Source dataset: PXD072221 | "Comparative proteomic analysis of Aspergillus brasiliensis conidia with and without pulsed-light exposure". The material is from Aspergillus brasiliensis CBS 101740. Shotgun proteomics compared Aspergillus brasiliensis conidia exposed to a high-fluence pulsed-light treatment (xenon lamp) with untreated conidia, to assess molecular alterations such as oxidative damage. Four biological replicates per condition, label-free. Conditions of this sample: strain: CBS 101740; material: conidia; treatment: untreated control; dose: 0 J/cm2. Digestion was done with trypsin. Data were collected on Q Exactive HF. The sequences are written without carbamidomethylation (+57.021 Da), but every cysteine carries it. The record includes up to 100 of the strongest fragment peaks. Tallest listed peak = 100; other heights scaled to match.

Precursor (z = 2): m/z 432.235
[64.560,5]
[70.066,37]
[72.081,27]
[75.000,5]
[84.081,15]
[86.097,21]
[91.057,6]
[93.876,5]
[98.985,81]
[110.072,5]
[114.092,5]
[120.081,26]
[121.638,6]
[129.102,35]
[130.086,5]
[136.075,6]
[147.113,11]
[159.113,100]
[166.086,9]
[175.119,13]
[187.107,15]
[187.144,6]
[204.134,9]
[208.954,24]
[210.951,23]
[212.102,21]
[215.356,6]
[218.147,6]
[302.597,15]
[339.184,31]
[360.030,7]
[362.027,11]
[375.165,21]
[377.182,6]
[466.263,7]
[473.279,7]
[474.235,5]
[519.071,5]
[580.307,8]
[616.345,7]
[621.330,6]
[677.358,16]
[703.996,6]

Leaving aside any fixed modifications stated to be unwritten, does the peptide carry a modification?
The answer is no.

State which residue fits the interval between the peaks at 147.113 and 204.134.
Difference 57.021, in line with glycine (G) (residue mass 57.021).

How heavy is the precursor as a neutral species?
From (m/z − 1.00728) × 2 we get 862.455 Da.

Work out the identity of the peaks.
70.066 [immonium P] | 72.081 [immonium V] | 84.081 [immonium K-NH3] | 129.102 [y1-H2O] | 130.086 [y1-NH3] | 136.075 [immonium Y] | 147.113 [y1] | 159.113 [a2] | 187.107 [b2] | 204.134 [y2] | 339.184 [y6(2+)] | 375.165 [internal PNY] | 377.182 [internal NYV] | 466.263 [y4] | 474.235 [internal VPNY] | 580.307 [y5] | 677.358 [y6]

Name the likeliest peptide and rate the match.
- SVPNYVGK [99%]

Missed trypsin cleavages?
Count: 0.

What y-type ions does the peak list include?
y1, y2, y4, y5 and y6.

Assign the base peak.
You are looking at a2 at m/z 159.113, which corresponds to the first 2 residues (SV), charge 1+, minus CO.